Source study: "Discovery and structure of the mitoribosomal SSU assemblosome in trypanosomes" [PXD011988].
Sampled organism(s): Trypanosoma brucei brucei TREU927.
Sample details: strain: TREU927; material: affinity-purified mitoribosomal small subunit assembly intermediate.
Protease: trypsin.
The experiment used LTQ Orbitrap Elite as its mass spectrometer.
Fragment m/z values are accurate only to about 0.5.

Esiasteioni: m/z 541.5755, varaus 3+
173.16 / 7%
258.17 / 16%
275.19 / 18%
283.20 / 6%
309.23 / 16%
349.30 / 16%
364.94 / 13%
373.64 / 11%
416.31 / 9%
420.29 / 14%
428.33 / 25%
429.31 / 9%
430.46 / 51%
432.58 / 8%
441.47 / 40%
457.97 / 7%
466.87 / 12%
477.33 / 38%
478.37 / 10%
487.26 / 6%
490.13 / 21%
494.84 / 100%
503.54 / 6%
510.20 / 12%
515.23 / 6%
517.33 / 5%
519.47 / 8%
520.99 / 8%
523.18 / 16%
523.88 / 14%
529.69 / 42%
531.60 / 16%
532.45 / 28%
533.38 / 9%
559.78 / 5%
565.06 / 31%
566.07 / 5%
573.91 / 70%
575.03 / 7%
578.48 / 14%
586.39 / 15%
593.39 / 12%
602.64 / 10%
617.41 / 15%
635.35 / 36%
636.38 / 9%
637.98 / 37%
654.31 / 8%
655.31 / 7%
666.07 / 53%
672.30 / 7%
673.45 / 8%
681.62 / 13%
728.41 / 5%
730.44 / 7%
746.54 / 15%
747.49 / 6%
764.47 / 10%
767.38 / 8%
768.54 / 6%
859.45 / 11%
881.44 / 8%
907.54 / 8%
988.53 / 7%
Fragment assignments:
349.30,y3 +SSR
420.29,y4 +A
477.33,y5 +G
578.48,y6 +T
635.35,y7 +G
764.47,y8 +E
519.47,y11^2+ +SGE
275.19,b2 +HH
487.26,b4 +PD
586.39,b5 +V
673.45,b6 +S
730.44,b7 +G
859.45,b8 +E
430.46,b8^2+
988.53,b9 +E
494.84,b9^2+
523.18,b10^2+ +G
573.91,b11^2+ +T
602.64,b12^2+ +G
637.98,b13^2+ +A
681.62,b14^2+ +S
466.87,y10-18^2+
666.07,y14-18^2+
565.06,b11-18^2+
593.39,b12-18^2+
617.41,y7-18 or y13-18^2+
478.37,y5 iso1
636.38,y7 iso1
Hits: {"HHPDVSGEEGTGASSR": "near certain"}
Mass error: -2.1 ppm | Share of listed intensity explained: 60% | Backbone bonds with an ion: 12 of 15 | Precursor neutral mass: 1621.705 Da